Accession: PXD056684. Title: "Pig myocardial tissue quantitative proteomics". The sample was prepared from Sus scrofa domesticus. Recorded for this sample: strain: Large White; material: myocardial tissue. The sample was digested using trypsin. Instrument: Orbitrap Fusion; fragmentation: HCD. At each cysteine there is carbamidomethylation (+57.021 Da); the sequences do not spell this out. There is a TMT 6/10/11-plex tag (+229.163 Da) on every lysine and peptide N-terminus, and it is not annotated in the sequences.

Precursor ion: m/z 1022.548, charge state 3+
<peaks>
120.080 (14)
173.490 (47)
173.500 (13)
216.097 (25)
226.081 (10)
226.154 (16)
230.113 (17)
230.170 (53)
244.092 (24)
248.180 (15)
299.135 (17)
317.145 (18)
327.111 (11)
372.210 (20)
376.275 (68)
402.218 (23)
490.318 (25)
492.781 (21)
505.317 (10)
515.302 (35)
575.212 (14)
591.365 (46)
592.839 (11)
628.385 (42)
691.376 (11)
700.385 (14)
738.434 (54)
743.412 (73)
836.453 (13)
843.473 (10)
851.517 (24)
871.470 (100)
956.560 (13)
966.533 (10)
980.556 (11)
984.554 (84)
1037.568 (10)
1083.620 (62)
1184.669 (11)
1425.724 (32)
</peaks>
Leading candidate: GDILDQLVTNTQIPSCTELFTNK, 99%
Chemical formula: C128[13C]8H223N31[15N]2O44S; Theoretical neutral mass: 3064.6156 Da; Backbone bonds with an ion: 15 of 22; Order not fixed by the main ion series: G1-D2, N10-I13, P14-T17
Ions assigned:
<peaks>
120.080 (14) immonium F
173.490 (47) unknown
173.500 (13) unknown
216.097 (25) int TN
226.081 (10) unknown
226.154 (16) unknown
230.113 (17) int TQ
230.170 (53) cleaved tag
244.092 (24) int DQ
248.180 (15) unknown
299.135 (17) int TNT-H2O
317.145 (18) int TNT
327.111 (11) unknown
372.210 (20) unknown
376.275 (68) y1+
402.218 (23) b2+
490.318 (25) y2+
492.781 (21) unknown
505.317 (10) unknown
515.302 (35) b3+
575.212 (14) int PSCTE
591.365 (46) y3+
592.839 (11) unknown
628.385 (42) b4+
691.376 (11) unknown
700.385 (14) unknown
738.434 (54) y4+
743.412 (73) b5+
836.453 (13) unknown
843.473 (10) a6+
851.517 (24) y5+
871.470 (100) b6+
956.560 (13) a7+
966.533 (10) unknown
980.556 (11) y6+
984.554 (84) b7+
1037.568 (10) unknown
1083.620 (62) b8+
1184.669 (11) b9+
1425.724 (32) y10+
</peaks>